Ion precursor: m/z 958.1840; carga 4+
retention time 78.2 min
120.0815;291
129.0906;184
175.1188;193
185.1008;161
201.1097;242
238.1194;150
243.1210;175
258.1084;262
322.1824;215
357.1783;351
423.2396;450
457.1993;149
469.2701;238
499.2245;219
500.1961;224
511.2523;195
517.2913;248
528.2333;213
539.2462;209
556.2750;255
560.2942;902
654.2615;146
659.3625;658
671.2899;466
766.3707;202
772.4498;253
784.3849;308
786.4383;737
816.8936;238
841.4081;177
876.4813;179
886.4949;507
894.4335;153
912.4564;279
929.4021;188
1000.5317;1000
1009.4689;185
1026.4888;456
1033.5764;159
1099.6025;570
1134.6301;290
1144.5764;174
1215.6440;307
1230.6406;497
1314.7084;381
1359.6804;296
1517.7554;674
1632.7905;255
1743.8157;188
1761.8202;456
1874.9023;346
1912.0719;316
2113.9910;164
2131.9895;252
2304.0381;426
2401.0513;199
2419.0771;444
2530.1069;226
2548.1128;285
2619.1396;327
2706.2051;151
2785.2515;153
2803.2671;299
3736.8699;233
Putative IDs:
- VGGDNIDIGANPSAEDGDEELEDGTEMVNNIVHTFR | 0.99
Chemical formula: C158H245N45O64S
Backbone bonds with an ion: 21 of 35
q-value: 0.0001
Precursor neutral mass: 3828.707 Da
Order taken from the database: V1-I6, P12-E20, G24-T25
Matched peaks: 175.1188 y1 | 322.1824 y2 | 423.2396 y3 | 560.2942 y4 | 659.3625 y5 | 772.4498 y6 | 886.4949 y7 | 1000.5317 y8 | 1099.6025 y9 | 1230.6406 y10 | 1359.6804 y11 | 1517.7554 y13 | 1632.7905 y14 | 816.8936 y14++ | 1761.8202 y15 | 1874.9023 y16 | 556.2750 b6 | 671.2899 b7 | 784.3849 b8 | 841.4081 b9 | 912.4564 b10 | 1026.4888 b11 | 1743.8157 y15-H2O | 539.2462 b6-NH3 | 766.3707 b8-H2O | 894.4335 b10-H2O | 1009.4689 b11-NH3 | 357.1783 int. DIGA | 500.1961 int. PSAED | 120.0815 immonium F

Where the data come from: Digested with trypsin.